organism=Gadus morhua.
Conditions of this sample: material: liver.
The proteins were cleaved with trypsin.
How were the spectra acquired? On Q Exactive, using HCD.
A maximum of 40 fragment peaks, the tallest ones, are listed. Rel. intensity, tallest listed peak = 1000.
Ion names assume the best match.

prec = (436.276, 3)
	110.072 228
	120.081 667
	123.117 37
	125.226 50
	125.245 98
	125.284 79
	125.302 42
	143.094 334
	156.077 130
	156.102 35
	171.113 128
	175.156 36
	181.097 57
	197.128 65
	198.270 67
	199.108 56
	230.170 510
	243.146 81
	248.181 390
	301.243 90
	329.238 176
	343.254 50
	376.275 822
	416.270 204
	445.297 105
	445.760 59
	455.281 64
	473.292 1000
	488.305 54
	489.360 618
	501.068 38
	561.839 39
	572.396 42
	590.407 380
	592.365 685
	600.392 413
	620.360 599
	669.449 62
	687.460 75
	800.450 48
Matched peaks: 473.292 is b3; 376.275 is y1; 592.365 is a4; 120.081 is immonium F; 489.360 is y2; 620.360 is b4; 230.170 is tag ion; 590.407 is y3; 416.270 is b2; 329.238 is b1; 171.113 is internal PT-CO; 445.297 is a3; 301.243 is a1; 687.460 is y4; 455.281 is b3-H2O; 669.449 is y4-H2O; 181.097 is internal PT-H2O; 199.108 is internal PT; 800.450 is b6-H2O; 572.396 is y3-H2O
Best match: [+229.1629]-VSGFPTLK[+229.1629] (confidence 99%)
Mods: a TMT 6/10/11-plex tag on the N-terminus and a TMT 6/10/11-plex tag on K8; Chemical formula: C56[13C]8H105N11[15N]2O15; Intensity explained: 73%; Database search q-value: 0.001; Taxon: Gadus morhua; Neutral mass: 1305.806 Da